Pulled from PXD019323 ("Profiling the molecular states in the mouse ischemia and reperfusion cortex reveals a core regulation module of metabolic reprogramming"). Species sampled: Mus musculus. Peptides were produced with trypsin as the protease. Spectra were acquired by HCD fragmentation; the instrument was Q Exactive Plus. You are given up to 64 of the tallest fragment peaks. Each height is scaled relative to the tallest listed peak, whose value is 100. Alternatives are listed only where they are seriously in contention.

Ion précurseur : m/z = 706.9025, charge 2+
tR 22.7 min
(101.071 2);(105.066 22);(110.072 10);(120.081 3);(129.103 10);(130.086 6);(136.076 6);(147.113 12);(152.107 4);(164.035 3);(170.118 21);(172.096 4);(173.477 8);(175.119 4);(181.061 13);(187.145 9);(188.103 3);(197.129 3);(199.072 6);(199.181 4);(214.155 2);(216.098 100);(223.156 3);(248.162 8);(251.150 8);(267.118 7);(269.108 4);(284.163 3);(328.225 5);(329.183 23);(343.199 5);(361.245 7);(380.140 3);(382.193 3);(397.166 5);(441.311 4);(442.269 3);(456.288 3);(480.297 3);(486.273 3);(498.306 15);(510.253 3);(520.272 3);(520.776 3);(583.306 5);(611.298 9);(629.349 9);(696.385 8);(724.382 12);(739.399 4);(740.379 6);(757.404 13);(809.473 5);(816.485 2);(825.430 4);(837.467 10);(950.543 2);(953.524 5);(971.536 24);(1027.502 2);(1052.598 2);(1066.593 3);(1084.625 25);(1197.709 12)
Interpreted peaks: y1 = 147.113, y2 = 248.162, y3 = 361.245, y4 = 498.306, y5 = 629.349, y6 = 757.404, y7 = 971.536, y7++ = 486.273, y8 = 1084.625, y9 = 1197.709, b2 = 216.098, b3 = 329.183, b4 = 442.269, y1-H2O = 129.103, y1-NH3 = 130.086, y4-H2O = 480.297, y6-H2O = 739.399, y6-NH3 = 740.379, y7-H2O = 953.524, b2-NH3 = 199.072, a2 = 188.103, HL-CO internal = 223.156, HL internal = 251.150, MH internal = 269.108, LK(+86.04) internal = 328.225, K(+86.04)Q internal = 343.199, MHL internal = 382.193, QMH internal = 397.166, ILK(+86.04) internal = 441.311, QMHL internal = 510.253, K(+86.04)QMH internal = 611.298, imm. Q = 101.071, imm. H = 110.072
Ranked matches:
1) SQILK(+86.04)QMHLTK | 0.90
PTMs: hydroxyisobutyrylation on K5; Precursor neutral mass: 1411.790 Da; Order not shown by the fragments: S1-Q2